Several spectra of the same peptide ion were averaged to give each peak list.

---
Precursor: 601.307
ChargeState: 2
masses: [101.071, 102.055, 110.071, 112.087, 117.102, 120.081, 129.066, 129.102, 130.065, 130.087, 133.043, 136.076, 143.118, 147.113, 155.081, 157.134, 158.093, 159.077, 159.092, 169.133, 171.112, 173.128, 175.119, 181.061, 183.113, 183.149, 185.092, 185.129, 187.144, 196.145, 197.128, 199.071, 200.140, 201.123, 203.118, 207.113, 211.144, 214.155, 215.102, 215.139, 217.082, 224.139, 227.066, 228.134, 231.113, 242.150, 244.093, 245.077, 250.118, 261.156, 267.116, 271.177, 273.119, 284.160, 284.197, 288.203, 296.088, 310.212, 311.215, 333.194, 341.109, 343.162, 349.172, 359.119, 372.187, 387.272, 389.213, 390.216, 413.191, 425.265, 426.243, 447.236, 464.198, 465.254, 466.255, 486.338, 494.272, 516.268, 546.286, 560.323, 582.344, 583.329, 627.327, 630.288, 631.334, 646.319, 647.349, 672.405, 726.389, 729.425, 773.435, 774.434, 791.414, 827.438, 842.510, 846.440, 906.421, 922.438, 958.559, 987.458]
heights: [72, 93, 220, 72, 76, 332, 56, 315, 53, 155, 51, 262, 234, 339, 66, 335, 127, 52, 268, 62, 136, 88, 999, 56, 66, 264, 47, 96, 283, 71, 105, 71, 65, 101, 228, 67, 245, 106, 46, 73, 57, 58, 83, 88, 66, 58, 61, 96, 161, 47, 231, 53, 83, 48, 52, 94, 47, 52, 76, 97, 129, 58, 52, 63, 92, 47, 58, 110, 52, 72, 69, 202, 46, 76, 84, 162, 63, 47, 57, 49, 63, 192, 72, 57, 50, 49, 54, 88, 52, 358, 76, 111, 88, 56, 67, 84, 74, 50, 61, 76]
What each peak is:
mz,ion
102.055,a1
112.087,imm R-NH3
158.093,y1-NH3
175.119,y1
217.082,a2
227.066,b2-H2O
242.150,LGA internal
244.093,GAD internal
245.077,b2
271.177,y2-NH3
288.203,y2
343.162,GADV internal
387.272,y3
486.338,y4
672.405,y6
729.425,y7
842.510,y8
Putative IDs:
* EN(deam)N(deam)LGADVVLR [99%]
Modified residues: deamidation on N2 and deamidation on N3
Elemental formula: C50H84N14O20
Explained intensity: 23%
Backbone bonds with an ion: 8 of 10
From protein: Valine--tRNA ligase (valS, P07118)
Position in protein: 457-467

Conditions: In terms of species, the sample is from Escherichia coli. MS2 fragmentation method: HCD.